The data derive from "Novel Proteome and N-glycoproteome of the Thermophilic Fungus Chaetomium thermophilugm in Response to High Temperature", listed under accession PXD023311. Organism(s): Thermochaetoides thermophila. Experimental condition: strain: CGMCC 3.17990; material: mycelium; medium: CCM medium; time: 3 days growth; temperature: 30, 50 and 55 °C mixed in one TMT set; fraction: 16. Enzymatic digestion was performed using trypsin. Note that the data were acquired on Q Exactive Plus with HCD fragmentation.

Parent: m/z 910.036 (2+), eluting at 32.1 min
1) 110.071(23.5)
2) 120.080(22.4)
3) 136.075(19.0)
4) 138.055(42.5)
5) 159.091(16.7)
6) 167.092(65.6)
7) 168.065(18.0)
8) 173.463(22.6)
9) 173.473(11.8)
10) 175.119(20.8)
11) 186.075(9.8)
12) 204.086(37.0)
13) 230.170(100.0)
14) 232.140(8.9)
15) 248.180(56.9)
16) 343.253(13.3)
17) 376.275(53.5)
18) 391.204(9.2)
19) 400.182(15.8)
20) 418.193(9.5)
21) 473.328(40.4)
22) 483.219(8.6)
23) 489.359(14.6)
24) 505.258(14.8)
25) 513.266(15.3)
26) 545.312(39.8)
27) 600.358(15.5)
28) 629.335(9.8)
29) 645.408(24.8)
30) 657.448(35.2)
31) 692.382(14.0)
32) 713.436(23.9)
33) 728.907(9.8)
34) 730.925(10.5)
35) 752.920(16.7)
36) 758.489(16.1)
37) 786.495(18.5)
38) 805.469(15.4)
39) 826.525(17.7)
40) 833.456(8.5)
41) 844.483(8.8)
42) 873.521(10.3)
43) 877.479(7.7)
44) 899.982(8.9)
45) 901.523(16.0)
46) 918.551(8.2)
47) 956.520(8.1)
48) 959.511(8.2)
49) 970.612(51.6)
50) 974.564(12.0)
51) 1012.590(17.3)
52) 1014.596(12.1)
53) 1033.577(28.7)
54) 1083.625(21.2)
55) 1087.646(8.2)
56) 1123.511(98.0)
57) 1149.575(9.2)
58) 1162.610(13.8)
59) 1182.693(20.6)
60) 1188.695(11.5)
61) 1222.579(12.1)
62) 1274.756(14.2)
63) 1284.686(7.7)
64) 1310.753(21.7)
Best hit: [+229.1629]-TVN[+0.9840]FLLDEPAIK[+229.1629]
Confidence: secure, 98%
Elemental formula: C79[13C]8H141N15[15N]2O24 | Matched intensity: 29% | Protein: methylmalonate-semialdehyde dehydrogenase (CoA acylating) (CTHT_0053600, G0SBH5) | Neutral mass: 1818.057 Da
Explained peaks: imm. F (120.080) | cleaved tag (230.170) | y(1) (376.275) | y(2) (489.359) | b(3) (545.312) | y(4) (657.448) | b(4) (692.382) | y(5) (786.495) | b(5) (805.469) | y(6) (901.523) | b(6) (918.551) | y(7) (1014.596) | b(7) (1033.577) | b(8) (1162.610) | y(9) (1274.756)